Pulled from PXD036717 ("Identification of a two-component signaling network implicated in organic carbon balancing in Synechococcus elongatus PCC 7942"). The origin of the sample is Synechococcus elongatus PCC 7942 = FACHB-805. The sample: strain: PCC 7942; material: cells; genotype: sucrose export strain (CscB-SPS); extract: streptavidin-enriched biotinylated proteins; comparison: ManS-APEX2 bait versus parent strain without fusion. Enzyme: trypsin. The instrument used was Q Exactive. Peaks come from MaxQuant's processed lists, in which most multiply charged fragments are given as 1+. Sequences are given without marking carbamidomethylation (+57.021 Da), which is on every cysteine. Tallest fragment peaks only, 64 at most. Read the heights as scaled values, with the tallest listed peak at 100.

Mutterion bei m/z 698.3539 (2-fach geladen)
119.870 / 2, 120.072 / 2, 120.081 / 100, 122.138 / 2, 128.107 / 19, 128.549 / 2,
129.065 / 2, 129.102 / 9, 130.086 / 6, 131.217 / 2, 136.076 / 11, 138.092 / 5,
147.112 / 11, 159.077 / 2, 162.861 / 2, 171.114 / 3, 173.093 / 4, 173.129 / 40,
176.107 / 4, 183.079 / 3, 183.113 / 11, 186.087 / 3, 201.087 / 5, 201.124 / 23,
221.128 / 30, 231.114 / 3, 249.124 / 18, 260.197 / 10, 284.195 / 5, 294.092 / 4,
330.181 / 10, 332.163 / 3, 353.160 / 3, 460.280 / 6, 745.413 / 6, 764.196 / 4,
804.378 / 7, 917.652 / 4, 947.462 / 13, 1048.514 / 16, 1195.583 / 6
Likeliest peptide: VTFTDSGVEAELK
Chance of being right: 99%
Mods: none
Formula: C61H98N14O23
Precursor mass error: +0.2 ppm
Matched intensity: 78%
Bond coverage: 7 of 12
Precursor neutral mass: 1394.693 Da
Order not shown by the fragments: V1-T2, D5-S6, G7-E9, A10-E11
Peak labels:
ion	m/z
y1	147.112
y2	260.197
y4	460.280
y7	745.413
y9	947.462
y10	1048.514
y11	1195.583
b2	201.124
y1-H2O	129.102
y1-NH3	130.086
b2-H2O	183.113
b3-H2O	330.181
a2	173.129
internal-EA-CO	173.093
internal-EA-H2O	183.079
internal-EA	201.087
internal-TF-CO	221.128
internal-TF-H2O	231.114
internal-TF	249.124
immonium F	120.081